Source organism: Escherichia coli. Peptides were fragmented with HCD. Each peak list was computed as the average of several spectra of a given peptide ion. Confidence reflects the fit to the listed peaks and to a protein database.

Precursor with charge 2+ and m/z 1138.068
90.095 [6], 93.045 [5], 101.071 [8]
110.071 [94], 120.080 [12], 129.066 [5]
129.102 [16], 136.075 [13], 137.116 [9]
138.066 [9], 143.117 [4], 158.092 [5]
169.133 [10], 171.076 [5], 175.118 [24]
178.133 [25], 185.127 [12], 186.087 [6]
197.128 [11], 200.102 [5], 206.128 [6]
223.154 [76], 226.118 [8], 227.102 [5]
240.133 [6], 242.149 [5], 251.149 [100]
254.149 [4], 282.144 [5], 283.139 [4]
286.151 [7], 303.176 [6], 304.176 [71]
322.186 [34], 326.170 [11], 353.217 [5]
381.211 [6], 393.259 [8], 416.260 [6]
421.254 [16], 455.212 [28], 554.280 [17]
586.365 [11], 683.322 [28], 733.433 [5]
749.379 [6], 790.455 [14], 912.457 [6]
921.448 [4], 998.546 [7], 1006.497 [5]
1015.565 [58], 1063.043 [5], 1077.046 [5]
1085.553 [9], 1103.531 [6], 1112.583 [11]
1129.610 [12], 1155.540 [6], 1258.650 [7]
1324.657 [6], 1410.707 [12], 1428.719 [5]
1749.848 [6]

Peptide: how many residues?
It has 20 residues.

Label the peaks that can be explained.
175.118 is y1, 303.176 is y2, 416.260 is y3, 586.365 is y5, 733.433 is y6, 790.455 is y7, 1015.565 is y9, 1129.610 is y10, 1258.650 is y11, 251.149 is b2, 322.186 is b3, 421.254 is b4, 158.092 is y1-NH3, 286.151 is y2-NH3, 998.546 is y9-NH3, 1112.583 is y10-NH3, 304.176 is b3-H2O, 223.154 is a2, 393.259 is a4, 185.127 is int LA, 186.087 is int QG, 226.118 is int PQ, 242.149 is int LQ, 283.139 is int PQG, 101.071 is imm(Q), 110.071 is imm(H), 120.080 is imm(F)

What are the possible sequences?
- HLAVSSFSM[+57.0215]ENPQGFGLLQR [98%]

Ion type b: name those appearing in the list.
b2, b3 and b4.

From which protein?
Glucans biosynthesis protein G (mdoG, P33136), residues 296 to 315.

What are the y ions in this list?
y1, y2, y3, y5, y6, y7, y9, y10 and y11.

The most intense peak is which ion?
The signal at m/z 251.149 is annotated b2: the first 2 residues (HL), charge 1+.